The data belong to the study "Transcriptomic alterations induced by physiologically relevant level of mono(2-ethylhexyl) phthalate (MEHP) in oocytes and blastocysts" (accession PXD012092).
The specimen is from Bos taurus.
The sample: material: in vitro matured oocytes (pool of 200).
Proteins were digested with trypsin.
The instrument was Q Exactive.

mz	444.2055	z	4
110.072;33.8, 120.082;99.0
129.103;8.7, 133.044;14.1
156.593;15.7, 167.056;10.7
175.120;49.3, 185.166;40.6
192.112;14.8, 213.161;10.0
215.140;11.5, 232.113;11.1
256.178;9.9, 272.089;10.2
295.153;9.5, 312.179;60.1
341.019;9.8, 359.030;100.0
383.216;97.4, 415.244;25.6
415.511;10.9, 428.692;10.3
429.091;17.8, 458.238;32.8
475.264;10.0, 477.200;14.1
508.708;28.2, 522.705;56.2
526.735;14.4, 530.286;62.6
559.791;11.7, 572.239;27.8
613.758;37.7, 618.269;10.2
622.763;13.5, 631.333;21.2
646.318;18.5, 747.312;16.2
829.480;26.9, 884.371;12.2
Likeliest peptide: RVSDC(cam)EHC(cam)VTFAHR (very strong)
Formula: C72H112N26O23S2
Theoretical neutral mass: 1772.7835 Da
Bonds covered: 11 of 13
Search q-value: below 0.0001
Protein: NLR family pyrin domain containing 13 (NLRP13, G3MYV6)
Protein positions: 468-481
Organism: Bos taurus
Stretches of unproven order: R1-V2, S3-D4
Fragment matches:
F immonium	120.082
y3	383.216
y4	530.286
y2	312.179
b8^2	522.705
y1	175.120
b10-18^2	613.758
H immonium	110.072
b4	458.238
b9^2	572.239
y5	631.333
b6	747.312
y2^2	156.593
y3^2	192.112
C(cam) immonium	133.044
b10^2	622.763
b7	884.371
b10^3	415.511
b5	618.269
b2	256.178
y2-17	295.153